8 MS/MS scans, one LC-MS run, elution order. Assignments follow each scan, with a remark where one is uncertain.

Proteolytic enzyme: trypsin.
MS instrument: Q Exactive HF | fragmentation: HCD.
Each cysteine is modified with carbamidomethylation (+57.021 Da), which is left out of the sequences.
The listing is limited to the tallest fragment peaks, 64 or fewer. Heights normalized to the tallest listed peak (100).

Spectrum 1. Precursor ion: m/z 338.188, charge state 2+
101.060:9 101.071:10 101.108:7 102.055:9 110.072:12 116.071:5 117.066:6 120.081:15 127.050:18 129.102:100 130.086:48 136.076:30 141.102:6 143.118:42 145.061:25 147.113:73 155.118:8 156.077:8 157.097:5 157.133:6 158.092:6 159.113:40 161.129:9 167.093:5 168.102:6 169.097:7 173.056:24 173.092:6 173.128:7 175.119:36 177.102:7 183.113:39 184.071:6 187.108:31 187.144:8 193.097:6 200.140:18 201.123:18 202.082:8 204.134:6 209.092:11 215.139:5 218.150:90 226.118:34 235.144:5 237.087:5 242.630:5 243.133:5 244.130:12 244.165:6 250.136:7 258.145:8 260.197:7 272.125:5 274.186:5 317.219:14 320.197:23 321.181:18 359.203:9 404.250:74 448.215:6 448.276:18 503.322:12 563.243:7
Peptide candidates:
  DGVSAVK (fair)
  DGVSVAK (speculative)
Fragment matches under the best match:
- y1+, 147.113
- y3+, 317.219
- y4+, 404.250
- y5+, 503.322
- b2+, 173.056
- b3+, 272.125
- y1-H2O+, 129.102
- y1-NH3+, 130.086
- a2+, 145.061
- a3+, 244.130
- internal-VSA, 258.145
- immonium K, 101.108

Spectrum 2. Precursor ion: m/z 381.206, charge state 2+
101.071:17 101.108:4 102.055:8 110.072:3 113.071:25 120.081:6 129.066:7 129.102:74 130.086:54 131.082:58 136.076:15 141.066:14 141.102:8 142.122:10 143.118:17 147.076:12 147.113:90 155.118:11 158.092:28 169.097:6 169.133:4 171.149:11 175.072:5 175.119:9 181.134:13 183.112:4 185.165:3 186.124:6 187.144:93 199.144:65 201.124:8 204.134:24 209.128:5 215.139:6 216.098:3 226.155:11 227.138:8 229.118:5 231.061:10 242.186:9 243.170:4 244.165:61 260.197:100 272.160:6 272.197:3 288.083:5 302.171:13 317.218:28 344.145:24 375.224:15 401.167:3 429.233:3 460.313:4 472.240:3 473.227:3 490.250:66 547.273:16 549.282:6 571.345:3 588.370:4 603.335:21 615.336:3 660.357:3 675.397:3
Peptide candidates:
  TLGDLDK (tentative)
  TLGDDLK (speculative)
Fragment matches under the best match:
- y1+, 147.113
- y3+, 375.224
- y4+, 490.250
- y5+, 547.273
- y6+, 660.357
- b2+, 215.139
- b3+, 272.160
- y1-H2O+, 129.102
- y1-NH3+, 130.086
- y4-H2O+, 472.240
- y4-NH3+, 473.227
- a2+, 187.144
- a3+, 244.165
- internal-DLD, 344.145
- internal-GDLD, 401.167
- immonium K, 101.108

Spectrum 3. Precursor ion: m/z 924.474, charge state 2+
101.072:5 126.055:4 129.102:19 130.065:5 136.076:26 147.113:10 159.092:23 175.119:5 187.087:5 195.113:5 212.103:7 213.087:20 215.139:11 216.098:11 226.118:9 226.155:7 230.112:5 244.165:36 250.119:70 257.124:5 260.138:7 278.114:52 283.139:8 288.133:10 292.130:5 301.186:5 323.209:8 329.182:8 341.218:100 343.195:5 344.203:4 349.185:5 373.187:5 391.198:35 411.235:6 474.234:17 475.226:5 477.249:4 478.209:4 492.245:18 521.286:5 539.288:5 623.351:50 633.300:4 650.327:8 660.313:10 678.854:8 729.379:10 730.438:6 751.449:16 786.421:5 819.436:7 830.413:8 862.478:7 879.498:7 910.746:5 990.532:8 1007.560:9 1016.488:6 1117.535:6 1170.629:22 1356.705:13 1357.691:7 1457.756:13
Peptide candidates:
  NYLTWYQQKPGQPPK (firm)
Fragment matches:
- y1+, 147.113
- y2+, 244.165
- y3+, 341.218
- y6+, 623.351
- y7+, 751.449
- y8+, 879.498
- y9+, 1007.560
- y10+, 1170.629
- y11+, 1356.705
- y11++, 678.854
- y12+, 1457.756
- y12++, 729.379
- b2+, 278.114
- b3+, 391.198
- b4+, 492.245
- y1-H2O+, 129.102
- y2-H2O+, 226.155
- y3-H2O+, 323.209
- y8-NH3+, 862.478
- y9-NH3+, 990.532
- b3-H2O+, 373.187
- b4-H2O+, 474.234
- b5-H2O+, 660.313
- a2+, 250.119
- internal-PP, 195.113
- internal-LT, 215.139
- internal-QP, 226.118
- internal-QQ, 257.124
- internal-TW-CO, 260.138
- internal-PGQ, 283.139
- internal-TW, 288.133
- internal-YQ, 292.130
- internal-QKPG, 411.235
- internal-PGQPP, 477.249
- internal-WYQ, 478.209
- immonium Q, 101.072
- immonium Y, 136.076
- immonium W, 159.092

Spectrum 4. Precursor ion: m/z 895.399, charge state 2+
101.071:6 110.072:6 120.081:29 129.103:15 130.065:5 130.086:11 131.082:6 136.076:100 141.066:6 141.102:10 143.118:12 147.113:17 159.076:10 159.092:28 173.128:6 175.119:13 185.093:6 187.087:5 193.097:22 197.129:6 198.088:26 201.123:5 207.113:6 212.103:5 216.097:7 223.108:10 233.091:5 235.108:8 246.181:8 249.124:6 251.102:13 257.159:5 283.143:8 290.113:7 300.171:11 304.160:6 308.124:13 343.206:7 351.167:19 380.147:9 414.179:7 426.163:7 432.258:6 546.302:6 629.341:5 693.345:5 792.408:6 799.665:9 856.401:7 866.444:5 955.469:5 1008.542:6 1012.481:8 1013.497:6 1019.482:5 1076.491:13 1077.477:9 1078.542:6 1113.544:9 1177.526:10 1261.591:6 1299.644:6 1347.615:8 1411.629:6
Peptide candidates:
  ASGYSFTGYYM[Oxidation]NWVK (firm)
Fragment matches:
- y1+, 147.113
- y2+, 246.181
- y3+, 432.258
- y4+, 546.302
- y5+, 693.345
- y6+, 856.401
- y8+, 1076.491
- y9+, 1177.526
- y11+, 1411.629
- b2+, 159.076
- b3+, 216.097
- y1-H2O+, 129.103
- y1-NH3+, 130.086
- y5-CH4SO+, 629.341
- y6-CH4SO+, 792.408
- y7-CH4SO+, 955.469
- y8-CH4SO+, 1012.481
- b2-H2O+, 141.066
- b3-H2O+, 198.088
- a2+, 131.082
- internal-SF-CO, 207.113
- internal-YS-CO, 223.108
- internal-YS-H2O, 233.091
- internal-SF, 235.108
- internal-FT, 249.124
- internal-YS, 251.102
- internal-SGY-H2O, 290.113
- internal-SGY, 308.124
- immonium F, 120.081
- immonium Y, 136.076
- immonium W, 159.092

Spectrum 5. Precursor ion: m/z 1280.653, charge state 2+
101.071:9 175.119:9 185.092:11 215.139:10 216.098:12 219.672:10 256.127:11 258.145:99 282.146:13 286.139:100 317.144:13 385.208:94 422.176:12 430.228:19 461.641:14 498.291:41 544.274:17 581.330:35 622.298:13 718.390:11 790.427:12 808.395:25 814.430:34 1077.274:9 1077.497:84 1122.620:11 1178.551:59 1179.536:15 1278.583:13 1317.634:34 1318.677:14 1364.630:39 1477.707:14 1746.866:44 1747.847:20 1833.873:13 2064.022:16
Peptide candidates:
  GDIVLTQSPATLSVTPGDSVSLSCR (firm)
Fragment matches:
- y1+, 175.119
- y3+, 422.176
- y5+, 622.298
- y7+, 808.395
- y10+, 1077.497
- y11+, 1178.551
- y13+, 1364.630
- y14+, 1477.707
- y17+, 1746.866
- y18+, 1833.873
- b3+, 286.139
- b4+, 385.208
- b5+, 498.291
- b8+, 814.430
- b6-H2O+, 581.330
- a3+, 258.145
- internal-SP, 185.092
- internal-LT, 215.139
- internal-QS, 216.098
- internal-SPA, 256.127
- internal-TQS, 317.144
- internal-LTQS, 430.228
- immonium Q, 101.071

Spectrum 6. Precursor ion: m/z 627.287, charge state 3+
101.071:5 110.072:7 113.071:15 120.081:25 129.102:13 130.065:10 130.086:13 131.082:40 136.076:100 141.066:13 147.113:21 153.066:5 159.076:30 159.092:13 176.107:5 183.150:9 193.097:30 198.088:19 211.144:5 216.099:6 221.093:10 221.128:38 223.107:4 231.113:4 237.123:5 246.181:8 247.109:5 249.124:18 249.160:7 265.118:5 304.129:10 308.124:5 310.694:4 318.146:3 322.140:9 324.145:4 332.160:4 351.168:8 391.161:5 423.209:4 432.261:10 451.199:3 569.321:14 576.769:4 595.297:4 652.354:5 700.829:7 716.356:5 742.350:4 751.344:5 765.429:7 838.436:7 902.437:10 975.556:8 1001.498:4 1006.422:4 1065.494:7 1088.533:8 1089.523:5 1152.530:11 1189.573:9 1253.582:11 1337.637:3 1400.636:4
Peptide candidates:
  ASGYTFTSYWM[Oxidation]HWVK (firm)
Fragment matches:
- y1+, 147.113
- y2+, 246.181
- y3+, 432.261
- y4+, 569.321
- y5+, 716.356
- y6+, 902.437
- y7+, 1065.494
- y8+, 1152.530
- y8++, 576.769
- y9+, 1253.582
- y10+, 1400.636
- y10++, 700.829
- y11++, 751.344
- b2+, 159.076
- b3+, 216.099
- y1-H2O+, 129.102
- y1-NH3+, 130.086
- y5-CH4SO+, 652.354
- y6-CH4SO+, 838.436
- y7-CH4SO+, 1001.498
- y8-CH4SO+, 1088.533
- y9-CH4SO+, 1189.573
- y11-H2O++, 742.350
- b2-H2O+, 141.066
- b3-H2O+, 198.088
- a2+, 131.082
- internal-GY-CO, 193.097
- internal-GY, 221.093
- internal-TF-CO, 221.128
- internal-TF-H2O, 231.113
- internal-YT-CO, 237.123
- internal-YT-H2O, 247.109
- internal-TF, 249.124
- internal-YT, 265.118
- internal-GYT-H2O, 304.129
- internal-SGY, 308.124
- internal-GYT, 322.140
- internal-HW, 324.145
- immonium H, 110.072
- immonium F, 120.081
- immonium Y, 136.076
- immonium W, 159.092

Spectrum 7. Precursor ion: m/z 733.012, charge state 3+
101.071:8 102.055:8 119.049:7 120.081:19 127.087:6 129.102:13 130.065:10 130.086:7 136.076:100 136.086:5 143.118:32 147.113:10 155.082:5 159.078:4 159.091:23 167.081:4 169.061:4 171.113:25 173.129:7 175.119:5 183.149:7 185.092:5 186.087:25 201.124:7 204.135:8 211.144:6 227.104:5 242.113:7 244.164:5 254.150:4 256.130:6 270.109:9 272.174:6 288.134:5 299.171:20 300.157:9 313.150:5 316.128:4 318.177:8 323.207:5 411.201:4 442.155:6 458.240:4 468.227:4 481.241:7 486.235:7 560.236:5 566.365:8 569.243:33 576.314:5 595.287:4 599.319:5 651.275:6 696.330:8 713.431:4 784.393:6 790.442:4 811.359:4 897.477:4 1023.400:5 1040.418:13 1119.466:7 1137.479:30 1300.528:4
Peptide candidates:
  GLEWIGQIYPGDGDTNYNGK (firm)
Fragment matches:
- y1+, 147.113
- y2+, 204.135
- y3+, 318.177
- y4+, 481.241
- y5+, 595.287
- y6+, 696.330
- y7+, 811.359
- y10+, 1040.418
- y11+, 1137.479
- y11++, 569.243
- y12+, 1300.528
- b2+, 171.113
- b3+, 300.157
- b4+, 486.235
- b5+, 599.319
- b7+, 784.393
- b8+, 897.477
- y1-H2O+, 129.102
- y1-NH3+, 130.086
- y10-NH3+, 1023.400
- y11-H2O+, 1119.466
- y11-H2O++, 560.236
- b4-H2O+, 468.227
- a2+, 143.118
- a4+, 458.240
- internal-PG-CO, 127.087
- internal-PG, 155.082
- internal-GQ, 186.087
- internal-PGD, 270.109
- internal-EW-CO, 288.134
- internal-IGQ, 299.171
- internal-EW, 316.128
- internal-PGDGD, 442.155
- immonium Q, 101.071
- immonium E, 102.055
- immonium Y, 136.076
- immonium W, 159.091

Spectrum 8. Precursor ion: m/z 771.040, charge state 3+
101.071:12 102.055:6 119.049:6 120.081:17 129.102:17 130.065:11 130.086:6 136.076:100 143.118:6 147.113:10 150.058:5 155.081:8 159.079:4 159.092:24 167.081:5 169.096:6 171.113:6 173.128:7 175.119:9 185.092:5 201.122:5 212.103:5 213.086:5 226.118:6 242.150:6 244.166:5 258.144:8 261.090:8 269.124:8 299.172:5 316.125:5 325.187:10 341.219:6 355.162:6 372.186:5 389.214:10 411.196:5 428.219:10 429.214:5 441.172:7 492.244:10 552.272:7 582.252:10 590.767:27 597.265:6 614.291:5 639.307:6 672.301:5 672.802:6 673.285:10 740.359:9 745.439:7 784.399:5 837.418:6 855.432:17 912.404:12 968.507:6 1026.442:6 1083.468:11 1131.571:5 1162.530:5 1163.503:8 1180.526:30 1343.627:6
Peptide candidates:
  QGLEWIGAIYPGNGDTSYNQK (firm)
Fragment matches:
- y1+, 147.113
- y3+, 389.214
- y4+, 552.272
- y5+, 639.307
- y6+, 740.359
- y8+, 912.404
- y9+, 1026.442
- y10+, 1083.468
- y11+, 1180.526
- y11++, 590.767
- y12++, 672.301
- b3+, 299.172
- b4+, 428.219
- b5+, 614.291
- b7+, 784.399
- b8+, 855.432
- b9+, 968.507
- b10+, 1131.571
- y1-H2O+, 129.102
- y1-NH3+, 130.086
- y2-NH3+, 258.144
- y3-NH3+, 372.186
- y11-H2O+, 1162.530
- y11-NH3+, 1163.503
- y11-NH3++, 582.252
- b5-NH3+, 597.265
- b8-H2O+, 837.418
- a1+, 101.071
- internal-GL-CO, 143.118
- internal-PG, 155.081
- internal-GL, 171.113
- internal-IGA, 242.150
- internal-PGN, 269.124
- internal-LEW, 429.214
- internal-PGNGD, 441.172
- immonium E, 102.055
- immonium Y, 136.076
- immonium W, 159.092
- y12++ isotope, 672.802